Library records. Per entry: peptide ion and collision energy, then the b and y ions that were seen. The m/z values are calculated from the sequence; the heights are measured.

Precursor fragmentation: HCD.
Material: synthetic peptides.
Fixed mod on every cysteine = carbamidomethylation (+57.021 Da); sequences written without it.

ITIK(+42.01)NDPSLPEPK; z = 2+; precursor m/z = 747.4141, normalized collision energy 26
1380.737 = 3 y12
1279.689 = 26 y11
1250.663 = 7 b11
1166.605 = 68 y10
1024.567 = 14 b9
996.500 = 99 y9
911.483 = 6 b8
882.457 = 33 y8
767.430 = 100 y7
727.398 = 23 b6
690.872 = 22 y12^2
670.377 = 4 y6
640.348 = 81 y11^2
612.372 = 8 b5
583.806 = 39 y10^2
583.345 = 8 y5
498.329 = 21 b4
470.261 = 88 y4
373.208 = 3 y3
328.223 = 2 b3
244.166 = 51 y2
215.139 = 28 b2
147.113 = 2 y1

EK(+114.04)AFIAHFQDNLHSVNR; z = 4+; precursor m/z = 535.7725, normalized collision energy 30
1229.602 = 4 y10
1082.534 = 5 y9
954.475 = 8 y8
884.948 = 5 y15^2
849.429 = 3 y14^2
839.448 = 4 y7
775.895 = 13 y13^2
774.414 = 3 b6
725.405 = 4 y6
719.353 = 31 y12^2
708.339 = 3 b11^2
703.377 = 2 b5
683.834 = 46 y11^2
671.013 = 10 y16^3
615.305 = 63 y10^2
612.321 = 47 y5
590.293 = 72 b4
584.953 = 8 b14^3
566.622 = 32 y14^3
541.771 = 15 y9^2
529.775 = 1 b8^2
517.599 = 22 y13^3
479.904 = 21 y12^3
477.741 = 7 y8^2
475.262 = 100 y4
456.225 = 40 y11^3
443.225 = 3 b3
420.228 = 14 y7^2
388.230 = 13 y3
372.188 = 6 b2
363.206 = 6 y6^2
306.664 = 32 y5^2
289.162 = 7 y2
175.119 = 7 y1

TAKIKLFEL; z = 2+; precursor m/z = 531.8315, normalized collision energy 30
961.608 = 7 y8
931.561 = 29 b8
890.571 = 76 y7
802.519 = 34 b7
762.476 = 84 y6
655.450 = 26 b6
649.392 = 49 y5
542.366 = 8 b5
521.297 = 7 y4
481.308 = 32 y8^2
466.284 = 63 b8^2
445.789 = 100 y7^2
414.271 = 38 b4
408.213 = 9 y3
401.763 = 10 b7^2
301.187 = 17 b3
261.145 = 16 y2
173.092 = 52 b2
132.102 = 56 y1